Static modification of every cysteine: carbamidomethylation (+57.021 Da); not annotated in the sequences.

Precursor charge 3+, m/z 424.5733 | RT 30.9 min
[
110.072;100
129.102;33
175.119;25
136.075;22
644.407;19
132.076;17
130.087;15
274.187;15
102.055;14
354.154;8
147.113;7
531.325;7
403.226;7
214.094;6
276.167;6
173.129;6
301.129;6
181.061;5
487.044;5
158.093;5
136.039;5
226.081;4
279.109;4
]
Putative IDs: {"NQANTVLKEVR": "99%"}
Mods: none; Calculated mass: 1270.6993 Da; Precursor mass error: -1.0 ppm; Matched intensity: 28%; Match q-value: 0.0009; Stretches of unproven order: N1-V6
Peak assignments:
- imm E, 102.055
- y1-NH3, 158.093
- y1, 175.119
- b2-NH3, 226.081
- y2, 274.187
- y3, 403.226
- y4, 531.325
- y5, 644.407

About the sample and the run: Sample source (organism): Microbacterium sp. LEw-1055. Digest: trypsin. Run on Q Exactive HF.